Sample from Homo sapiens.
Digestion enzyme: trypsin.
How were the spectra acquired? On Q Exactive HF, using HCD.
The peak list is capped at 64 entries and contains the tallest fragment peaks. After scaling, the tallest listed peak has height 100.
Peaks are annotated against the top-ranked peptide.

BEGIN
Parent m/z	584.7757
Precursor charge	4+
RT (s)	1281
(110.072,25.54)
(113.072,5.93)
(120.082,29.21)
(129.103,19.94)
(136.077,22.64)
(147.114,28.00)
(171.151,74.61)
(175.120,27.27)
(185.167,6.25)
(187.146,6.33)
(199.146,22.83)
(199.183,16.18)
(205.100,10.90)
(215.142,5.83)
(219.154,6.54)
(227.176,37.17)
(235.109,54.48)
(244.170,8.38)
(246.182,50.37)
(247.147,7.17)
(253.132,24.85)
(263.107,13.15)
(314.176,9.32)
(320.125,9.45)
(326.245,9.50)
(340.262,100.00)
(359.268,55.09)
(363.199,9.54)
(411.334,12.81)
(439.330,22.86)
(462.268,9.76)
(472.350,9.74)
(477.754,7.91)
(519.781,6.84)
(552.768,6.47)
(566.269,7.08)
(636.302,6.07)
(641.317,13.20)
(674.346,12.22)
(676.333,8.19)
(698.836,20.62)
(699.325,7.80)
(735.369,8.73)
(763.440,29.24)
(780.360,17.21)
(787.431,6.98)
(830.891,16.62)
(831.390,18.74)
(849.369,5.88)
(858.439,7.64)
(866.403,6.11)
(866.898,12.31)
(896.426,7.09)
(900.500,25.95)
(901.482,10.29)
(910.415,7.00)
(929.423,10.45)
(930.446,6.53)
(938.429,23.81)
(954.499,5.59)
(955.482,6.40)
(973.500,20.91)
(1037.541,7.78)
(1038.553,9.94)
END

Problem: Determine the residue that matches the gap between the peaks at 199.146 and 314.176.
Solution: Between the peaks lies a gap of 115.030, matching aspartate (D), for which the residue mass is 115.027.

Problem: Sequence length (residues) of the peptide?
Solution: Residues: 21.

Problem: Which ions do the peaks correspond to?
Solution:
a2 171.151
y7 763.440
imm F 120.082
y1 175.120
y8 900.500
imm H 110.072
y17^2 938.429
b2 199.146
imm Y 136.077
y12^2 698.836
y14^2 iso1 831.390
y13^2 780.360
y14^2 830.891
y11^2 641.317
y15^2 iso1 866.898
y17-18^2 929.423
y9 iso1 1038.553
y4 462.268
y3 363.199
int. DFG 320.125
b3 314.176
b7 676.333
y9 1037.541
y15^2 866.403

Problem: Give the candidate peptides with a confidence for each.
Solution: {"VVDFGSATYDDEHHSTLVSTR": "very high, 99%"}